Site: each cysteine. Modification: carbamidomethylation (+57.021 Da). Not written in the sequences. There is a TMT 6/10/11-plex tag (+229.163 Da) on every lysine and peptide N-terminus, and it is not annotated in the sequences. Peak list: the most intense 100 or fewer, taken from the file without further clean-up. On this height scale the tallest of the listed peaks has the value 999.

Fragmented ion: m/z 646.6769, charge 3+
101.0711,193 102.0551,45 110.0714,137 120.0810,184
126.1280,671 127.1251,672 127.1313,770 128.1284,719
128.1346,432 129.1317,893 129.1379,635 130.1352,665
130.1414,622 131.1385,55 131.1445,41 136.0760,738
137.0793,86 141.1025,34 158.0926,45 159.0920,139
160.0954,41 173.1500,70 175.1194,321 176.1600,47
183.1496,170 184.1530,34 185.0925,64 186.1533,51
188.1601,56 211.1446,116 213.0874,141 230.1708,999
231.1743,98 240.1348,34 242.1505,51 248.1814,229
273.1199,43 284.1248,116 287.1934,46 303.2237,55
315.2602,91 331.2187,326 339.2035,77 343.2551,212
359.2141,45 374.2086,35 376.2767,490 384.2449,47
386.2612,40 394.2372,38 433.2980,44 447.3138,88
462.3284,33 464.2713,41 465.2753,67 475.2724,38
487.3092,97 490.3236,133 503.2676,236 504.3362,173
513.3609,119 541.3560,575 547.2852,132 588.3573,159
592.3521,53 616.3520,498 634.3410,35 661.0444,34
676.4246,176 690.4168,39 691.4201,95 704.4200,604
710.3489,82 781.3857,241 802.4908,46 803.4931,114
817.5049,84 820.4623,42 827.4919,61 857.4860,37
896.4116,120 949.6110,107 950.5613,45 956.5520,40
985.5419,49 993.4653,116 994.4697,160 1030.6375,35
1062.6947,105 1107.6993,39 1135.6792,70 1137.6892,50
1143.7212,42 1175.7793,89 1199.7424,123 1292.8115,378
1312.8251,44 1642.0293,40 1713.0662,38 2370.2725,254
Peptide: TPLYLQPDAYGSLDR
Probability correct: 0.99
Molecular formula: C85[13C]4H137N20[15N]O27 | Calculated mass: 1937.0097 Da | Bonds covered: 10 of 14 | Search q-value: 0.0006 | Source protein: RelA-associated inhibitor (PPP1R13L, Q8WUF5) | Residues: 123-137 | Order not shown by the fragments: P2-L3, G11-D14
Explained peaks:
immonium Q	101.0711
tag reporter	126.1280
tag reporter	127.1251
tag reporter	127.1313
tag reporter	128.1284
tag reporter	128.1346
tag reporter	129.1317
tag reporter	129.1379
tag reporter	130.1352
tag reporter	130.1414
tag reporter	131.1385
tag reporter	131.1445
immonium Y	136.0760
immonium Y 13C	137.0793
y1-17	158.0926
y1	175.1194
intact tag	230.1708
intact tag 13C	231.1743
y2-17	273.1199
int(PDA)	284.1248
a1	303.2237
b1	331.2187
int(LQP)	339.2035
int(PLY)	374.2086
a3	513.3609
b3	541.3560
y5	547.2852
a4	676.4246
b4	704.4200
y6	710.3489
y7	781.3857
b5	817.5049
y8	896.4116
y9	993.4653

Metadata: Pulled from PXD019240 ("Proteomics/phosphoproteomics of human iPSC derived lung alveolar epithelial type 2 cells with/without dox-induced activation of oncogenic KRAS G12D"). The sample was taken from Homo sapiens. Conditions of this sample: strain: iPSC line with NKX2-1 GFP and SFTPC tdTomato reporters; material: iPSC-derived alveolar epithelial type 2 cells; genotype: doxycycline-inducible KRAS G12D in AAVS1; extract: whole proteome; tmt mix: doxycycline vs vehicle. Digestion of the proteins employed trypsin. The peptides were measured on Q Exactive HF-X. Charge deconvolution was applied to those fragments whose charge was readable.